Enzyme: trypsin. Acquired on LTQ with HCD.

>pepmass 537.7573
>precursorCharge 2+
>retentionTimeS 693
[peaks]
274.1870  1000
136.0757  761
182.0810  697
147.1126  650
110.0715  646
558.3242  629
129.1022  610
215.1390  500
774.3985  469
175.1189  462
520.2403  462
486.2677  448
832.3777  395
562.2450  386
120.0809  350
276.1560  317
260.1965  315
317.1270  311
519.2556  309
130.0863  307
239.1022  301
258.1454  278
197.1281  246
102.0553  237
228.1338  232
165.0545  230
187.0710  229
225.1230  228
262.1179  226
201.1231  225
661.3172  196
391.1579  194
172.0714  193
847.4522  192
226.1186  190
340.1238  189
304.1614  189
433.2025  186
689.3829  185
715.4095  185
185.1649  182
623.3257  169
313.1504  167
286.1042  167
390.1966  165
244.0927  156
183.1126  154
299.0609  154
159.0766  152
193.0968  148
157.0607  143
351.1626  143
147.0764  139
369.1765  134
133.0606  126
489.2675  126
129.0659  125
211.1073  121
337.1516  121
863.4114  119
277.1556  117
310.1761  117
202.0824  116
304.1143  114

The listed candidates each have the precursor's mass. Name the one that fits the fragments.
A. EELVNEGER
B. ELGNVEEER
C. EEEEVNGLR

Answer: B
Counting the matched b and y ions gives 2 for A, 6 for B and 1 for C.

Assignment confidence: 99%
Fragment matches:
ion	m/z
a1	102.0553
y1	175.1189
a2	215.1390
b2-H2O	225.1230
y2	304.1614
y3	433.2025
y4	562.2450
y5	661.3172
y7	832.3777